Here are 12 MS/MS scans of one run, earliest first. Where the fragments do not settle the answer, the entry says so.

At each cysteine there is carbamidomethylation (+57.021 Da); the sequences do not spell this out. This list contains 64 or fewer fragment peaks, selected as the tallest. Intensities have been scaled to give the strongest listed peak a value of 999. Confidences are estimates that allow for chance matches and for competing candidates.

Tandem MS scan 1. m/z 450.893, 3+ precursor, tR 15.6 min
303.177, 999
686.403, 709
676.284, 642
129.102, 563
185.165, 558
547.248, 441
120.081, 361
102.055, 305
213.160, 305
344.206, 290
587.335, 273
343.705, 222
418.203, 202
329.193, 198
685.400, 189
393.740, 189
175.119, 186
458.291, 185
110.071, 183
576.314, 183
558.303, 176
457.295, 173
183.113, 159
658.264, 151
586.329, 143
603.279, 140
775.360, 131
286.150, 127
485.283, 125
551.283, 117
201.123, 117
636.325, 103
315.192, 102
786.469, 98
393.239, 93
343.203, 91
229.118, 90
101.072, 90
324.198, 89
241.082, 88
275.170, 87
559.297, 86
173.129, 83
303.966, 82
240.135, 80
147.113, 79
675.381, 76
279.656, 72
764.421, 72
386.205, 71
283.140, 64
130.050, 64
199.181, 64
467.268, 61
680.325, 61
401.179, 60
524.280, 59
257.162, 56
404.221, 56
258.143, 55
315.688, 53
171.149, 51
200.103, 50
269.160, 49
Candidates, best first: {"FKQATVEEDQR": 0.99}
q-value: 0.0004
Protein's organism: Mus musculus
Fragment annotation: 101.072 imm Q | 102.055 imm E | 120.081 imm F | 175.119 y1+ | 279.656 b5-H2O++ | 286.150 y2-NH3+ | 303.177 y2+ | 329.193 b6-H2O++ | 401.179 y3-NH3+ | 418.203 y3+ | 547.248 y4+ | 558.303 b5-H2O+ | 576.314 b5+ | 675.381 b6+ | 676.284 y5+ | 775.360 y6+

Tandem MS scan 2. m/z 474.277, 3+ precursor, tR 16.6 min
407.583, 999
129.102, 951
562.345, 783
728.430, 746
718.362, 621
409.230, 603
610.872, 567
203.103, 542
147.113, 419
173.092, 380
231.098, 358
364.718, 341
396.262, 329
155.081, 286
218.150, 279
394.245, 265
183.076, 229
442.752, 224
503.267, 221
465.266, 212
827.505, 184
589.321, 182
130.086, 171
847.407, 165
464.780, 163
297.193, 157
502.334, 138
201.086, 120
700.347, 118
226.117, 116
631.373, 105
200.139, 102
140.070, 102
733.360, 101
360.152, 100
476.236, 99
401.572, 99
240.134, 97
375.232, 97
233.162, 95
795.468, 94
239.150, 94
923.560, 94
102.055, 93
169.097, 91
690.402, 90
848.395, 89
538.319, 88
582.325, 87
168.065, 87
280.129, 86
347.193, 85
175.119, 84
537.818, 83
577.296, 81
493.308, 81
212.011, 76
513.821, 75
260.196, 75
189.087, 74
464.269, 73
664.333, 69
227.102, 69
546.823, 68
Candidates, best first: {"EAPPAKVPEVQKK": 0.99}
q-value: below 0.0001
Protein's organism: Mus musculus
Fragment annotation: 102.055 a1+ | 129.102 y1-H2O+ | 130.086 y1-NH3+ | 147.113 y1+ | 173.092 a2+ | 183.076 b2-H2O+ | 201.086 b2+ | 280.129 b3-H2O+ | 297.193 int PAK | 364.718 y6++ | 375.232 y10+++ | 394.245 int PPAK | 396.262 int PAKV | 407.583 y11+++ | 502.334 y4+ | 513.821 y9++ | 562.345 y10++ | 577.296 b6-NH3+ | 582.325 int PEVQK | 610.872 y11++ | 631.373 y5+ | 728.430 y6+ | 827.505 y7+

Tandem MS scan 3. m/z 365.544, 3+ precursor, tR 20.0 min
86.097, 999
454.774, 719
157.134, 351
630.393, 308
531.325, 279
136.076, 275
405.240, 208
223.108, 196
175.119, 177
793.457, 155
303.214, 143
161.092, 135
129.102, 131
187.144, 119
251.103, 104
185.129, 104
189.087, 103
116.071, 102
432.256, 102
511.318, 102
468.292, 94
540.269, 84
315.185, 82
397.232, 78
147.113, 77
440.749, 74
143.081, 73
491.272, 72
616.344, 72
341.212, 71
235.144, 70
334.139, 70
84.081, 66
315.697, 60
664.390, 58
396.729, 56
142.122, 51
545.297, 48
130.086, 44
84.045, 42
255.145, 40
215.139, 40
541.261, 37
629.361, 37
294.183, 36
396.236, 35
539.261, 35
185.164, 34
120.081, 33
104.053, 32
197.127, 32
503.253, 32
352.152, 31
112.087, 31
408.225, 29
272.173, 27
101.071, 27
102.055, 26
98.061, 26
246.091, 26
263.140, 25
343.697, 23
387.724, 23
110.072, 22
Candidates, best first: {"ITSYVVEKR": 0.99}
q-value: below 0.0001
Protein's organism: Mus musculus
Fragment annotation: 84.045 imm E-H2O | 84.081 imm K-NH3 | 86.097 imm L/I | 102.055 imm E | 112.087 imm R-NH3 | 136.076 imm Y | 161.092 int TS-CO | 175.119 y1+ | 187.144 a2+ | 189.087 int TS | 197.127 b2-H2O+ | 215.139 b2+ | 223.108 int SY-CO | 235.144 int YV-CO | 251.103 int SY | 263.140 int YV | 303.214 y2+ | 315.697 y5++ | 334.139 int TSY-H2O | 352.152 int TSY | 397.232 y6++ | 432.256 y3+ | 440.749 y7++ | 491.272 y8++ | 531.325 y4+ | 630.393 y5+ | 793.457 y6+

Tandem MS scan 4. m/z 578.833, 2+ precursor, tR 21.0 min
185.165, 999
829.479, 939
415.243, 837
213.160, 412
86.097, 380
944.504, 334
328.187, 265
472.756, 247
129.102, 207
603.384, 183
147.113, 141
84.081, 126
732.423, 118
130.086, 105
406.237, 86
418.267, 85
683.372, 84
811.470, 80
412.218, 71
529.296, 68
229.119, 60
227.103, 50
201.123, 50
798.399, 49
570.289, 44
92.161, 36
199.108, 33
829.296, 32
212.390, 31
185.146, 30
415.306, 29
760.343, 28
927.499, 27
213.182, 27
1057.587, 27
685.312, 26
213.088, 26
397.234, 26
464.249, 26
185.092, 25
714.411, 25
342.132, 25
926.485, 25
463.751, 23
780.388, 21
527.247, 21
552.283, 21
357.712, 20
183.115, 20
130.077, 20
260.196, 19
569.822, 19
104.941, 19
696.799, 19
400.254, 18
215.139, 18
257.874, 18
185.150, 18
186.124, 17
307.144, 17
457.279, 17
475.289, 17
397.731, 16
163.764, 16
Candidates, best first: {"VLDPEGKGTIK": 0.99}
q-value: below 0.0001
Fragment annotation: 84.081 imm K-NH3 | 86.097 imm L/I | 129.102 y1-H2O+ | 130.086 y1-NH3+ | 147.113 y1+ | 185.092 int DP-CO | 185.165 a2+ | 186.124 int GK | 199.108 int PE-CO | 201.123 int LD-CO | 213.088 int DP | 213.160 b2+ | 215.139 int TI | 227.103 int PE | 229.119 int LD | 260.196 y2+ | 328.187 b3+ | 342.132 int DPE | 357.712 y7-H2O++ | 400.254 y4-H2O+ | 406.237 y8-H2O++ | 412.218 int PEGK | 415.243 y8++ | 418.267 y4+ | 463.751 y9-H2O++ | 464.249 y9-H2O++ isotope | 472.756 y9++ | 529.296 y10++ | 569.822 p-H2O++ | 570.289 int PEGKGT | 603.384 y6+ | 714.411 y7-H2O+ | 732.423 y7+ | 811.470 y8-H2O+ | 829.479 y8+ | 944.504 y9+ | 1057.587 y10+

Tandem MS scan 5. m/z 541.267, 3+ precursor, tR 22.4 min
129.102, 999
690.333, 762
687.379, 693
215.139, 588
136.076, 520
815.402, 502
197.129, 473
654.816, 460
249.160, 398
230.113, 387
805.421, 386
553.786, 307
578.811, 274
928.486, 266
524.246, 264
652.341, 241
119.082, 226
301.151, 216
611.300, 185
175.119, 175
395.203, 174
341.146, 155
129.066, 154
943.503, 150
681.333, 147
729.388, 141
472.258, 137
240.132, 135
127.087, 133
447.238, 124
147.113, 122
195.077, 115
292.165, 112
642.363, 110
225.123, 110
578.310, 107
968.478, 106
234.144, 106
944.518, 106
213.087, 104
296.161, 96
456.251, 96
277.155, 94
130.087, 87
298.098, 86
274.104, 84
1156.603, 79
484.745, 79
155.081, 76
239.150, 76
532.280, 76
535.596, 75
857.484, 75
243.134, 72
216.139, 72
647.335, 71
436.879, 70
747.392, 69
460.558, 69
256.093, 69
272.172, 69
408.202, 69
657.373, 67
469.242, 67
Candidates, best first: {"EIASDYKYKEGYR": 0.99}
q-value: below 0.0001
Protein's organism: Mus musculus
Fragment annotation: 136.076 imm Y | 175.119 y1+ | 215.139 a2+ | 225.123 b2-H2O+ | 243.134 b2+ | 256.093 int ASD-H2O | 274.104 int ASD | 296.161 b3-H2O+ | 395.203 y3+ | 408.202 y6++ | 436.879 y10+++ | 460.558 y11+++ | 472.258 y7++ | 524.246 y4+ | 535.596 p-NH3+++ | 553.786 y8++ | 611.300 y9++ | 652.341 y5+ | 654.816 y10++ | 681.333 y11-H2O++ | 690.333 y11++ | 815.402 y6+ | 943.503 y7+

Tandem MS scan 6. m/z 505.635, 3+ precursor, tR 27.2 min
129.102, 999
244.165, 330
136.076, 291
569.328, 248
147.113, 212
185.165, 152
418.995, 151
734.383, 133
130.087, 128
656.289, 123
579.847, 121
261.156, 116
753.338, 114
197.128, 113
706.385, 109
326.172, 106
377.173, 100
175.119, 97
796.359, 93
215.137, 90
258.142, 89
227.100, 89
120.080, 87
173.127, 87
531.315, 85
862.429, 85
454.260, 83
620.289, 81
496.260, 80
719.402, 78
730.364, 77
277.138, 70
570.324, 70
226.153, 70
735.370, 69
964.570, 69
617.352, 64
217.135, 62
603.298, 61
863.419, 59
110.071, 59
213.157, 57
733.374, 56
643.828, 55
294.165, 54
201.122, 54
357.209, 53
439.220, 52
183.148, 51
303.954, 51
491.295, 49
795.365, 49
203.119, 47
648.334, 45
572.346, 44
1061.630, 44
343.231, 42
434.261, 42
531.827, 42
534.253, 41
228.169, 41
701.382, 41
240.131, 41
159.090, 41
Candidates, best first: {"KVEPPPAKVPEVPK": 0.99}
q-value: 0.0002
Protein's organism: Mus musculus
Fragment annotation: 129.102 y1-H2O+ | 130.087 y1-NH3+ | 147.113 y1+ | 226.153 y2-H2O+ | 228.169 b2+ | 244.165 y2+ | 343.231 y3+ | 357.209 b3+ | 434.261 y8++ | 454.260 b4+ | 491.295 int PPPAK | 531.315 y10++ | 569.328 y5+ | 579.847 y11++ | 701.382 b7-H2O+ | 719.402 b7+ | 964.570 y9+ | 1061.630 y10+

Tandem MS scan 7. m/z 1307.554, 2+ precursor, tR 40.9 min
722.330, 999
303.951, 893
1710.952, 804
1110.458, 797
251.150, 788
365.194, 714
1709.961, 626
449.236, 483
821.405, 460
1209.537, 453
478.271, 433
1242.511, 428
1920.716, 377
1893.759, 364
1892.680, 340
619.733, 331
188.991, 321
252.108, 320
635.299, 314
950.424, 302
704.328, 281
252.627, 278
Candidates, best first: {"IHNLSESDCGEYVCEVSGEGGTSK": 0.90}
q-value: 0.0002
Protein's organism: Mus musculus
Fragment annotation: 251.150 b2+ | 252.108 int HN | 365.194 b3+ | 449.236 y5+ | 478.271 b4+ | 635.299 y7+ | 704.328 y8-H2O+ | 722.330 y8+ | 821.405 y9+ | 950.424 y10+ | 1110.458 y11+ | 1209.537 y12+ | 1242.511 b11+

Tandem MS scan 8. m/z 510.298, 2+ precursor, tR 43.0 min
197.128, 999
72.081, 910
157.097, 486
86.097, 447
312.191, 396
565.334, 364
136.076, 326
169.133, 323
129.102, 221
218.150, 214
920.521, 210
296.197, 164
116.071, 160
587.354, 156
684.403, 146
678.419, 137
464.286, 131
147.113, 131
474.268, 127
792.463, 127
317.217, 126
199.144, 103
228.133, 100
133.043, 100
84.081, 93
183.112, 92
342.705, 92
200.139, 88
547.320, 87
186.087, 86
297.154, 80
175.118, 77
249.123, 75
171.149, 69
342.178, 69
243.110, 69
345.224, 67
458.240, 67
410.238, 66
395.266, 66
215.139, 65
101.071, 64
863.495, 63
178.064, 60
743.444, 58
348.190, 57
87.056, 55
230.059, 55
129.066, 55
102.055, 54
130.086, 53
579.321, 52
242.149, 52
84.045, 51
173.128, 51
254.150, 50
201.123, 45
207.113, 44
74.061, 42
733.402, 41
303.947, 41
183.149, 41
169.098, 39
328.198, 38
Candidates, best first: {"VGANITFVAK": 0.99}
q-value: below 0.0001
Protein's organism: Mus musculus
Fragment annotation: 72.081 imm V | 74.061 imm T | 84.081 imm K-NH3 | 86.097 imm L/I | 87.056 imm N | 101.071 int GA-CO | 129.066 int GA | 129.102 a2+ | 130.086 y1-NH3+ | 147.113 y1+ | 157.097 b2+ | 186.087 int AN | 197.128 int IT-H2O | 200.139 a3+ | 201.123 y2-NH3+ | 215.139 int IT | 218.150 y2+ | 228.133 b3+ | 243.110 int GAN | 249.123 int TF | 317.217 y3+ | 342.178 b4+ | 348.190 int TFV | 464.286 y4+ | 547.320 y5-H2O+ | 565.334 y5+ | 678.419 y6+ | 792.463 y7+ | 863.495 y8+ | 920.521 y9+

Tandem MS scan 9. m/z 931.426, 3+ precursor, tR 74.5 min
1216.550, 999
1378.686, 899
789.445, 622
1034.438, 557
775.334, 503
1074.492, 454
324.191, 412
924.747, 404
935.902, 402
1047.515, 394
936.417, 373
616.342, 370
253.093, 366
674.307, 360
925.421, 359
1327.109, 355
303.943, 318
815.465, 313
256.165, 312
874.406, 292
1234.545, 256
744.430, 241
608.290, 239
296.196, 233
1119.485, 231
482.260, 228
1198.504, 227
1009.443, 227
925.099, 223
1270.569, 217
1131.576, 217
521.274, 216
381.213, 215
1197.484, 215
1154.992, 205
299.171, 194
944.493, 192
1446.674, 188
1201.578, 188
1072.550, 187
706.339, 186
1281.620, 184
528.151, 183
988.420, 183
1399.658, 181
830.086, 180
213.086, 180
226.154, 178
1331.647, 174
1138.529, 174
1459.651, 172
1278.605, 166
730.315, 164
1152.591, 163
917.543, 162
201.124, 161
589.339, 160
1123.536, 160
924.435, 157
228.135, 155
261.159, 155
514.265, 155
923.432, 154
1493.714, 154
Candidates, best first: {"HDCDLLREQYEEEMEAKAELQR": 0.90}
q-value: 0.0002
Protein's organism: Mus musculus
Fragment annotation: 253.093 b2+ | 528.151 b4+ | 616.342 y5+ | 730.315 b11++ | 744.430 y6+ | 815.465 y7+ | 925.421 p-H2O+++ | 1270.569 y20++ | 1459.651 b11+

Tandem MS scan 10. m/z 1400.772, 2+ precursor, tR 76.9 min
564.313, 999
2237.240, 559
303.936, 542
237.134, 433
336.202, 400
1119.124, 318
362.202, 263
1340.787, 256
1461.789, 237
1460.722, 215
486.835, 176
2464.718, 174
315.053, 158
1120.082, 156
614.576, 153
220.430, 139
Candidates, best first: {"VHVIDPPKIILDGLDADNTVTVIAGSK": 0.60, "none of these": 0.40}
Fragment annotation: 237.134 b2+ | 336.202 b3+ | 362.202 y4+ | 564.313 b5+ | 1119.124 y22++ | 1340.787 b12+ | 2237.240 y22+

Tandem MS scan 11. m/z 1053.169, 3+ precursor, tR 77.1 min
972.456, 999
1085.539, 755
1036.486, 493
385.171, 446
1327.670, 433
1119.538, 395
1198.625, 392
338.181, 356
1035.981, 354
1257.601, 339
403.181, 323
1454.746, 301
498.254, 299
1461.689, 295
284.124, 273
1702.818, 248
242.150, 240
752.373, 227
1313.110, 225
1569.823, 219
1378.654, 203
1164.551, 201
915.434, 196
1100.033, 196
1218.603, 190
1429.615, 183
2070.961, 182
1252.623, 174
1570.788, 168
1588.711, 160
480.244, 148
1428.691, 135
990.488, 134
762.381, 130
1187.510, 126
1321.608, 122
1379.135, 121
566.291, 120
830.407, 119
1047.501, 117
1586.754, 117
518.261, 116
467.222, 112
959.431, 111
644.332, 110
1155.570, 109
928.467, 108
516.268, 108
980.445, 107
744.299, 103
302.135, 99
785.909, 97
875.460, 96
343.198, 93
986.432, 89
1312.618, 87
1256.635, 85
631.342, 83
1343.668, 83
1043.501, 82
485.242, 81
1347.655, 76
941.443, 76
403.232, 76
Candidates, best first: {"DSVTLQWEKPECDGGKEILGYWVEYR": 0.99}
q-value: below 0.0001
Protein's organism: Mus musculus
Fragment annotation: 242.150 int LQ | 284.124 b3-H2O+ | 302.135 b3+ | 338.181 y2+ | 343.198 int TLQ | 385.171 b4-H2O+ | 403.181 b4+ | 467.222 y3+ | 498.254 b5-H2O+ | 516.268 b5+ | 566.291 y4+ | 644.332 b6+ | 752.373 y5+ | 830.407 b7+ | 915.434 y6+ | 941.443 b8-H2O+ | 959.431 b8+ | 972.456 y7+ | 980.445 b17++ | 1035.981 y17++ | 1036.486 y17++ isotope | 1047.501 p-NH3+++ | 1085.539 y8+ | 1100.033 y18++ | 1164.551 y19++ | 1198.625 y9+ | 1257.601 y20++ | 1312.618 y21-H2O++ | 1313.110 y21-NH3++ | 1321.608 y21++ | 1327.670 y10+ | 1428.691 y23++ | 1569.823 y13+ | 1588.711 b13+ | 2070.961 y17+

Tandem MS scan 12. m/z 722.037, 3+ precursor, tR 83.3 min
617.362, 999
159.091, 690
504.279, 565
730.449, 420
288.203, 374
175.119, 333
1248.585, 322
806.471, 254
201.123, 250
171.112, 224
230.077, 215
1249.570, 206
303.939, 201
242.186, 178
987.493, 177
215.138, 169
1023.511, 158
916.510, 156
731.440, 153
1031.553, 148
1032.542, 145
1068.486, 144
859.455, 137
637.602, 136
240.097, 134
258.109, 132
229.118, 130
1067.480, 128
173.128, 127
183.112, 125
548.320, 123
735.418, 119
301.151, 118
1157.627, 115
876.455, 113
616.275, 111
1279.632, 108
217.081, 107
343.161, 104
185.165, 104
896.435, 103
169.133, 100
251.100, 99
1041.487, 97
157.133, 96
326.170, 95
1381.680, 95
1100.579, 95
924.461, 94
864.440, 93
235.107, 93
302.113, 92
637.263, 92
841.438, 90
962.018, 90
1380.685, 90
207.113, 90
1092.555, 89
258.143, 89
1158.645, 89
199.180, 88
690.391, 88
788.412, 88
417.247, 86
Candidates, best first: {"GLEQVEKGYEDWLLSEIR": 0.99}
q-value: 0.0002
Protein's organism: Mus musculus
Fragment annotation: 159.091 imm W | 171.112 b2+ | 173.128 int LS-CO | 175.119 y1+ | 183.112 int LS-H2O | 201.123 int LS | 217.081 int SE | 229.118 int VE | 240.097 int EQ-H2O | 258.109 int EQ | 258.143 int EK | 288.203 y2+ | 302.113 int DW | 417.247 y3+ | 504.279 y4+ | 616.275 b11-NH3++ | 617.362 y5+ | 730.449 y6+ | 841.438 b8+ | 916.510 y7+ | 924.461 y15-NH3++ | 987.493 b9-NH3+ | 1031.553 y8+ | 1248.585 b11+ | 1380.685 y11+ | 1381.680 y11+ isotope

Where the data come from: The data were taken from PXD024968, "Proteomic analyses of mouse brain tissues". Source organism: Mus musculus. The peptides come from proteins digested with trypsin. Spectra were recorded on Q Exactive HF using HCD fragmentation.